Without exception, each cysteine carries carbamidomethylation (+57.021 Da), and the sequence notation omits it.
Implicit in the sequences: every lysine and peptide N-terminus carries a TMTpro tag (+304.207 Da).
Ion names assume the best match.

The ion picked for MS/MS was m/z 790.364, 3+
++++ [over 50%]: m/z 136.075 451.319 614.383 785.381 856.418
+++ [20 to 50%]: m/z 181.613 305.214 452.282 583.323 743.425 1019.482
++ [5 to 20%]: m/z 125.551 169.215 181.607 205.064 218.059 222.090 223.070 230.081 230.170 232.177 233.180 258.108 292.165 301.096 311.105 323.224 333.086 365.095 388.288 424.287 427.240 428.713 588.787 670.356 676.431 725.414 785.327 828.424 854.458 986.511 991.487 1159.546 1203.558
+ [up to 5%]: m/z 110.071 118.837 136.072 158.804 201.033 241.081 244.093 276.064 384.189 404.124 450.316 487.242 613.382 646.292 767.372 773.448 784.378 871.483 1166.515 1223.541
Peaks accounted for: 785.38 = b4; 451.32 = y1; 856.42 = b5; 136.08 = immonium Y; 614.38 = y2; 452.28 = b1; 1019.48 = b6; 583.32 = b2; 305.21 = whole tag; 743.43 = y3; 854.46 = y4-NH3; 991.49 = a6; 424.29 = a1; 218.06 = internal-GC; 725.41 = y3-H2O; 828.42 = a5; 365.10 = internal-M[Oxidation]GC; 311.11 = internal-YM[Oxidation]; 333.09 = internal-GCD; 427.24 = y4-H2O²⁺; 258.11 = internal-QE; 205.06 = internal-M[Oxidation]G; 1159.55 = b8-CH4SO; 986.51 = y5; 1203.56 = y7; 670.36 = b3; 1223.54 = b8; 871.48 = y4; 767.37 = b4-H2O; 244.09 = internal-DQ; 276.06 = internal-CD; 1166.52 = b7; 404.12 = internal-CDQ
Match: FMSDAYM[Oxidation]GCDQEYK
Confidence: near certain
Modified residues: oxidation on M7; Chemical formula: C90[13C]14H155N19[15N]4O33S3; Theoretical neutral mass: 2368.0671 Da; Share of listed intensity explained: 78%; Protein's organism: Homo sapiens; Neutral mass: 2368.070 Da; Cleavage: one end was not made by the enzyme; Stretches of unproven order: none

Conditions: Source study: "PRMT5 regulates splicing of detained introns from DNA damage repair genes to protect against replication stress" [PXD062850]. Organism of origin: Homo sapiens. Conditions of this sample: material: Merkel cell carcinoma cells. Digested with trypsin. Setup: Orbitrap Eclipse, HCD.